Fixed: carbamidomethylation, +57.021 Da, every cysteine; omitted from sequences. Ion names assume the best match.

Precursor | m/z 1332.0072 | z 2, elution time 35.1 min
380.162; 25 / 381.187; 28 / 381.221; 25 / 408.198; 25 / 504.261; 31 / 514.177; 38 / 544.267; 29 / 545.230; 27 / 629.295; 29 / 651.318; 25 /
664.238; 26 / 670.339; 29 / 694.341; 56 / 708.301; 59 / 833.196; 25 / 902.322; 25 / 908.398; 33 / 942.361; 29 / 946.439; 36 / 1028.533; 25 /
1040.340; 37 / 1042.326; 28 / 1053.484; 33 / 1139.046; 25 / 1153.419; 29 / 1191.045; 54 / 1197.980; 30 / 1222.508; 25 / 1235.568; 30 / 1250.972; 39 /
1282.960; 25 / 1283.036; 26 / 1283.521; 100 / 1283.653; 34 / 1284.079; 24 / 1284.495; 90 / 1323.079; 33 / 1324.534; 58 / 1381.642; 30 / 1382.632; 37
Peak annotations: 1324.534 (y11), 1040.340 (b9), 1153.419 (b10), 1197.980 (y21-H3PO4++), 942.361 (b9-H3PO4), 1283.036 (parent-H3PO4++)
Peptide: LGEEDS[+79.9663]DVDIEGYDDEEEDGKPK, 0.60
Measured neutral mass: 2662.000 Da

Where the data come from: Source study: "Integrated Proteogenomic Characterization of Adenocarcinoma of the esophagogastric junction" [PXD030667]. The sample was prepared from Homo sapiens. The protease here was trypsin. Note that the instrument was autoflex.